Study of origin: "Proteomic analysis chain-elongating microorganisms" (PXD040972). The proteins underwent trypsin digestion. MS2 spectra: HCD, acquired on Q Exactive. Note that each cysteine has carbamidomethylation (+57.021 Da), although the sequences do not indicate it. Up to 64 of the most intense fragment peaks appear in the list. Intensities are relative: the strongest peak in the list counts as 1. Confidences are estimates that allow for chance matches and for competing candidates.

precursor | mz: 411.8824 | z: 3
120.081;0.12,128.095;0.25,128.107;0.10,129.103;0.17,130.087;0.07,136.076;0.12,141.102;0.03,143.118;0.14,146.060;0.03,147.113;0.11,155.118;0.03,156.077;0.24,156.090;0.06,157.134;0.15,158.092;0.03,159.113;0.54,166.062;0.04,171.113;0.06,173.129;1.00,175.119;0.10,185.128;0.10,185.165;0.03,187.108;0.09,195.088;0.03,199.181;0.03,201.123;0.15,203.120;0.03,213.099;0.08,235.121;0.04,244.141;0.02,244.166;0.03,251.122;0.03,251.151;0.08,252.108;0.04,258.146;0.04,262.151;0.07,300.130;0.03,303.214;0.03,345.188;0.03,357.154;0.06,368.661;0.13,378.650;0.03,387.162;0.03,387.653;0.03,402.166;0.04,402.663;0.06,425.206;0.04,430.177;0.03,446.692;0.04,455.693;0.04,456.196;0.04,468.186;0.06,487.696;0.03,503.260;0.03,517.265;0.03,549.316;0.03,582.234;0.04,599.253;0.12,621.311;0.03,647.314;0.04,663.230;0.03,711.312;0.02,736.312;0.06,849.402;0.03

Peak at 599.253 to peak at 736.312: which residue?
Gap of 137.059 observed, consistent with residue mass 137.059 for histidine (H).

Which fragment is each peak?
  156.077 y1 +H
  213.099 y2 +G
  300.130 y3 +S
  357.154 y4 +G
  599.253 y6 +NQ
  736.312 y7 +H
  368.661 y7++
  849.402 y8 +L
  425.206 y8++
  517.265 y10++ +AL
  201.123 b2 +SL
  195.088 y2-H2O
  468.186 y5-NH3
  582.234 y6-NH3
  173.129 a2
  244.166 a3
  387.162 internal NQGS

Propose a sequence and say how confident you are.
SLALLHNQGSGH, 0.99